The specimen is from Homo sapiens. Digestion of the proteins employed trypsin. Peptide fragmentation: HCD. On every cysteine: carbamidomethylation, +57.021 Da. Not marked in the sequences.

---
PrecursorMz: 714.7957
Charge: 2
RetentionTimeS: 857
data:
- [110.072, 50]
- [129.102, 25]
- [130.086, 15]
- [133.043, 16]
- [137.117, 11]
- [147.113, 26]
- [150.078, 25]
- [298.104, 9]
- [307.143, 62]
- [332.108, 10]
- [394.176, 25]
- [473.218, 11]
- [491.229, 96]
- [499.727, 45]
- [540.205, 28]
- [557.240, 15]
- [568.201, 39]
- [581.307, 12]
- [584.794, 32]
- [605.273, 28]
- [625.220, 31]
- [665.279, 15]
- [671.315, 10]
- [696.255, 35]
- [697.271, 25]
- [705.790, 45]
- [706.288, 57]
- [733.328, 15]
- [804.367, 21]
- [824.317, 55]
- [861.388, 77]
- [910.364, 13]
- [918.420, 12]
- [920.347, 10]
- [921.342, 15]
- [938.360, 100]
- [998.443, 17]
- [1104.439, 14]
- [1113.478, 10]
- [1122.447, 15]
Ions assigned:
110.072	immonium H
129.102	y1-H2O
130.086	y1-NH3
133.043	immonium C(cam)
147.113	y1
298.104	b3-H2O
307.143	y2
332.108	int SED
394.176	y3
473.218	y4-H2O
491.229	y4
499.727	y9++
540.205	a5
557.240	y10++
568.201	b5
605.273	y5
625.220	b6
665.279	y12++
696.255	b7
705.790	parent-H2O++
706.288	parent-NH3++
733.328	y6
804.367	y7
824.317	b8
861.388	y8
910.364	a9
920.347	b9-H2O
921.342	b9-NH3
938.360	b9
998.443	y9
1104.439	b11-H2O
1113.478	y10
1122.447	b11
Best match: [Acetyl]-GSEDHGAQNPSCK
Estimated probability: 99%
Formula: C55H85N19O24S | Calculated mass: 1427.5736 Da | Mass error: +2.3 ppm | Intensity explained: 89% | Protein match: Lysine-specific demethylase 4B (KDM4B, O94953) | Neutral mass: 1427.577 Da | Stretches of unproven order: S2-E3